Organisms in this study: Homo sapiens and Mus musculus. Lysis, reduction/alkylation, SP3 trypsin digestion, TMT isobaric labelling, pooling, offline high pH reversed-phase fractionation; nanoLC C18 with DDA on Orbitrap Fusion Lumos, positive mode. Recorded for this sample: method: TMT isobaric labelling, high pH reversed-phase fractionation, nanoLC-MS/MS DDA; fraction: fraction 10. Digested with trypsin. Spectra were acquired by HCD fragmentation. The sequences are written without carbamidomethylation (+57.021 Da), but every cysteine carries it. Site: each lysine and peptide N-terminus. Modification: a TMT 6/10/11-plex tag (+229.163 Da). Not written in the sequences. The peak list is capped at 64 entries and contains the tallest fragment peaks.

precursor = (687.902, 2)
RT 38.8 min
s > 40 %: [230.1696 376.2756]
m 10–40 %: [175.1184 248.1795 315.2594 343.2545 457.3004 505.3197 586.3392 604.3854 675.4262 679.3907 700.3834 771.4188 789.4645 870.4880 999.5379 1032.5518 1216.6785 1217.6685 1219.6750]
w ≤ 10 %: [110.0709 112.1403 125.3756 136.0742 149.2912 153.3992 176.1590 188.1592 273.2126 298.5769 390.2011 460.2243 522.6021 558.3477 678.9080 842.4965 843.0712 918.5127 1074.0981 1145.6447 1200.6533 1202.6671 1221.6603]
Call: NLEANVEK (confidence 0.60) or LNEANVEK (confidence 0.30) or anything else (confidence 0.10)
The order of two neighbouring residues is in doubt.
Precursor neutral mass: 1373.789 Da
Annotation under the best match: y1 = 376.2756; y2 = 505.3197; y3 = 604.3854; y5 = 789.4645; y6 = 918.5127; b2 = 457.3004; b3 = 586.3392; b5 = 771.4188; b6 = 870.4880; b7 = 999.5379; a3 = 558.3477; a6 = 842.4965; prec-H2O(2+) = 678.9080; prec-NH3(2+) = 679.3907; cleaved tag = 230.1696